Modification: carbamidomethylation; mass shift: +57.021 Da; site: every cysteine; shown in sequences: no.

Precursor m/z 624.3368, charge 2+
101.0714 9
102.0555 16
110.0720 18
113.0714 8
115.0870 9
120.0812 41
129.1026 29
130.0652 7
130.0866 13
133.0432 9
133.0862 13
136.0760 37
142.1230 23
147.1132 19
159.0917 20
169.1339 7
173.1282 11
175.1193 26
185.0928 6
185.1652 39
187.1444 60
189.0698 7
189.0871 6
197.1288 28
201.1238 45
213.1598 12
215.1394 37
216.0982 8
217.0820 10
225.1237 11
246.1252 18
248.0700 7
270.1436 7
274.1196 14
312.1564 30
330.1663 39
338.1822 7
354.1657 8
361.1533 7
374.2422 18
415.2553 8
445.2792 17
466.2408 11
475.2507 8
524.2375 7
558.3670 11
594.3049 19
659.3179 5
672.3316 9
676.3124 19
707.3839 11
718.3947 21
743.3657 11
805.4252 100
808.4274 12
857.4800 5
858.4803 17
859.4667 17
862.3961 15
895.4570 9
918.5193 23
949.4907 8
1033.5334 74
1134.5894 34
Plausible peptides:
1. ITDISCLANLK | 0.99
Elemental formula: C53H94N14O18S | Theoretical neutral mass: 1246.6591 Da | Backbone bonds with an ion: 9 of 10 | Protein match: Leucine-rich repeat protein (LRRP), putative (Tb07.43M14.360, Q57V18) | Location: 408-418 | Organism: Trypanosoma brucei | Residues the ladder does not order: N9-L10
Peak annotations: {"805.4252": "y7", "1033.5334": "y9", "187.1444": "a2", "201.1238": "internal IS", "330.1663": "b3", "215.1394": "b2", "1134.5894": "y10", "312.1564": "b3-H2O", "129.1026": "y1-H2O", "197.1288": "b2-H2O", "918.5193": "y8", "718.3947": "y6", "147.1132": "y1", "374.2422": "y3", "445.2792": "y4", "130.0866": "y1-NH3", "173.1282": "internal IS-CO", "558.3670": "y5", "217.0820": "internal TD", "133.0432": "immonium C(cam)", "361.1533": "internal ISC", "248.0700": "internal SC", "189.0871": "internal TD-CO"}

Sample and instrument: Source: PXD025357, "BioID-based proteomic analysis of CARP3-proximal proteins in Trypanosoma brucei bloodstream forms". The sample was prepared from Trypanosoma brucei. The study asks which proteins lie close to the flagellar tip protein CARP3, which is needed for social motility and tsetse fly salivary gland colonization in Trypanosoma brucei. Experimental condition: material: cells; time: bloodstream form. Proteolysis was carried out with trypsin. The spectra were recorded on Q Exactive. These are deconvoluted peaks, so an ion of higher charge, the precursor included, can appear at its 1+ m/z.